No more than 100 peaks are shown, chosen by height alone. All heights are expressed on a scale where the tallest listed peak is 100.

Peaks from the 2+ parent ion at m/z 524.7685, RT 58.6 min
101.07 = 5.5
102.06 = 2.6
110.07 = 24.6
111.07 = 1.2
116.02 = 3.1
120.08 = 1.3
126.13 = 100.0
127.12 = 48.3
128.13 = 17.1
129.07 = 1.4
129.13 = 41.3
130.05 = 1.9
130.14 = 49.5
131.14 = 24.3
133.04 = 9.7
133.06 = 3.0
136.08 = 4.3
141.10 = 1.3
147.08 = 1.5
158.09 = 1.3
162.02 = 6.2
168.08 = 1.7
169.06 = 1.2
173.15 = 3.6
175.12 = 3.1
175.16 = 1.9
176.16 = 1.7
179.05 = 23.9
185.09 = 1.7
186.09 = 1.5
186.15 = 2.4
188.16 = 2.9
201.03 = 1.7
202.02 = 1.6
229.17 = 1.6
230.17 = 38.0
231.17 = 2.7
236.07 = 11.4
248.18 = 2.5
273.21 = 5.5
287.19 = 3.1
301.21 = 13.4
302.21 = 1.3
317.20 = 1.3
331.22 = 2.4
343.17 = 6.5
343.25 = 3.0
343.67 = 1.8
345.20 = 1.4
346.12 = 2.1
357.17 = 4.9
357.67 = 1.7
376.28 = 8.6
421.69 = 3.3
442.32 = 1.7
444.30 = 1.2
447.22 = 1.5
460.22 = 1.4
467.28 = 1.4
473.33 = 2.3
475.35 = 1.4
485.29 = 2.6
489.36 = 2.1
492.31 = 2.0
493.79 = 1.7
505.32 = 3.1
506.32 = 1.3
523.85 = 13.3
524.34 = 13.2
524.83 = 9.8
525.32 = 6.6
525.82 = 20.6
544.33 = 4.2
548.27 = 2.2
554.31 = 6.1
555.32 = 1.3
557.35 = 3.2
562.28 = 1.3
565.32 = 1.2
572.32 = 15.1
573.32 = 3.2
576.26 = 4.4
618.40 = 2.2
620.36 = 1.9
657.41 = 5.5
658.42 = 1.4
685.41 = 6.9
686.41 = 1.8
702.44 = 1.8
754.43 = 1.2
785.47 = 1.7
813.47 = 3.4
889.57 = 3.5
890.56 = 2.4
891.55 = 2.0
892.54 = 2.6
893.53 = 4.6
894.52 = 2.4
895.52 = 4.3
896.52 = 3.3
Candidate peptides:
1. [TMT6plex]-APSSLQGC[Carbamidomethyl] | 0.99
Modified residues: a TMT 6/10/11-plex tag on the N-terminus and carbamidomethylation on C8 | Monoisotopic mass: 1047.5222 Da | Precursor error: +0.2 ppm | Intensity explained: 64% | Bond coverage: 6 of 7 | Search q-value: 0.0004 | Residues whose order the peaks leave open: P2-S3
Labelled peaks: 101.07: immonium Q, 126.13: tag reporter, 127.12: tag reporter, 128.13: tag reporter, 129.13: tag reporter, 130.14: tag reporter, 131.14: tag reporter, 133.04: immonium C(cam), 179.05: y1, 230.17: cleaved tag, 231.17: cleaved tag isotope, 236.07: y2, 273.21: a1, 301.21: b1, 302.21: b1 isotope, 346.12: y3-H2O, 467.28: b3-H2O, 485.29: b3, 544.33: a4, 554.31: b4-H2O, 555.32: b4-H2O isotope, 572.32: b4, 573.32: b4 isotope, 657.41: a5, 658.42: a5 isotope, 685.41: b5, 686.41: b5 isotope, 785.47: a6, 813.47: b6

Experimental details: The biological material was derived from Equus caballus. Recorded for this sample: material: saliva; mixed conditions: acute abdominal disease and healthy horses with pooled internal standard. Digestion: trypsin. Acquisition was done on Q Exactive Plus.